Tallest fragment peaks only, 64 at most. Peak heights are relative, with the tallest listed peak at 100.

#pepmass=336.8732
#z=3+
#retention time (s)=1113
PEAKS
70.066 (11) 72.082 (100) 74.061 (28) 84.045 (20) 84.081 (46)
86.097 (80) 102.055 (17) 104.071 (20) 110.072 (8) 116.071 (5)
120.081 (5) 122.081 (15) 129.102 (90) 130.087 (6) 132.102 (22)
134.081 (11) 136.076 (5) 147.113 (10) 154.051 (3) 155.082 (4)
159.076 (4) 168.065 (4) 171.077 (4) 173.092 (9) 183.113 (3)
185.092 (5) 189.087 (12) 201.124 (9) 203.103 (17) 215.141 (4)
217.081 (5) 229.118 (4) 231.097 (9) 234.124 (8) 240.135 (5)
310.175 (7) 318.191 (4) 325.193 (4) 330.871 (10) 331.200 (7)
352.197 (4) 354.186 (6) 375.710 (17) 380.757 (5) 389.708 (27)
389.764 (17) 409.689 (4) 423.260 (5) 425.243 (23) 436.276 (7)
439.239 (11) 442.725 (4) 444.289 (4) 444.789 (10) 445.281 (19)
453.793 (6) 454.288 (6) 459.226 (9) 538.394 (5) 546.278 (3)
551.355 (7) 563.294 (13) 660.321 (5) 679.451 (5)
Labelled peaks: y1 147.113, y1^2 74.061, y2 310.175, y3 423.260, y4 551.355, y5 679.451, y6^2 389.764, y7^2 454.288, b2 231.097, y1-H2O 129.102, y1-NH3 130.087, y7-H2O^2 445.281, a2 203.103, prec-H2O^3 330.871, prec-NH3^3 331.200, imm(V) 72.082, imm(E-H2O) 84.045, imm(K-NH3) 84.081, imm(L/I) 86.097, imm(E) 102.055, imm(Y) 136.076
Peptide candidates:
1. TEVKKIYK (confidence 99%)
Modified residues: none
Formula: C47H81N11O13
Precursor error: -3.7 ppm
Matched intensity: 59%
Bonds covered: 7 of 7
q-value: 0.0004
From protein: EKC/KEOPS complex subunit TPRKB (TPRKB, Q9Y3C4)
Residues: 143-150
Species: Homo sapiens

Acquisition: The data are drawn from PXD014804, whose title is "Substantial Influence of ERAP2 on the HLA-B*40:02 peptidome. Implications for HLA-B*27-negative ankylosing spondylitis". This sample is of Homo sapiens origin. The sample: strain: HMy2.C1R transfected with HLA-B*40:02; material: B lymphoblastoid cells; extract: HLA class I-bound peptides (W6/32 immunoaffinity, acid elution). Sample preparation did not include digestion with a protease. How were the spectra acquired? On Q Exactive, using HCD.